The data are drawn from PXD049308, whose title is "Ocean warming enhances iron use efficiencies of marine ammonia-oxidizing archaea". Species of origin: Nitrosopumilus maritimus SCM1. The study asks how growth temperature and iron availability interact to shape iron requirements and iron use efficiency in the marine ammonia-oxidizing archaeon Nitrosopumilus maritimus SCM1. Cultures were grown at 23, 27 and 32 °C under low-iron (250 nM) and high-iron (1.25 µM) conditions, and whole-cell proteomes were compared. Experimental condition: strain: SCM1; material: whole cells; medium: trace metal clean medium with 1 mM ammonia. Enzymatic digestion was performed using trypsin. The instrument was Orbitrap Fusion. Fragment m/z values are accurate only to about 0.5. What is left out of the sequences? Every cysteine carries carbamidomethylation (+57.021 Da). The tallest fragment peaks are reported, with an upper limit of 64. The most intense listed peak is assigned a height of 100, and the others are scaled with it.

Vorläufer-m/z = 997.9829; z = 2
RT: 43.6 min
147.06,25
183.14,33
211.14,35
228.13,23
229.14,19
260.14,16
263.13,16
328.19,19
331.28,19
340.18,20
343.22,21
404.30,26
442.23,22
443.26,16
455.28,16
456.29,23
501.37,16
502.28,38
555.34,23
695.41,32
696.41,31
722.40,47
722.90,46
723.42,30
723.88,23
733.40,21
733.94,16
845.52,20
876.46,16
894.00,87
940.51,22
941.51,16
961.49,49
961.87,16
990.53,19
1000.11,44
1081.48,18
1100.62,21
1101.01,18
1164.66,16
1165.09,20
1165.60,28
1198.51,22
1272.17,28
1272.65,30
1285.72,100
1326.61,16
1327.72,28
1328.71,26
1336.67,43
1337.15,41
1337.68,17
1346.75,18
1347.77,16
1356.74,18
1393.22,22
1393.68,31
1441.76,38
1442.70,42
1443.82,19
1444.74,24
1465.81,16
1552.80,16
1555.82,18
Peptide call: VDLNLDQEEMIYQWAK - 0.90
Formula: C89H135N21O29S
Monoisotopic mass: 1993.9455 Da
Bond coverage: 6 of 15
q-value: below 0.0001
Protein's organism: Nitrosopumilus maritimus
Observed mass: 1993.951 Da
Order not shown by the fragments: V1-L3, D6-I11, Y12-Q13, W14-A15
Peak assignments: 147.06 y1 | 328.19 b3 | 404.30 y3 | 442.23 b4 | 555.34 b5 | 695.41 y5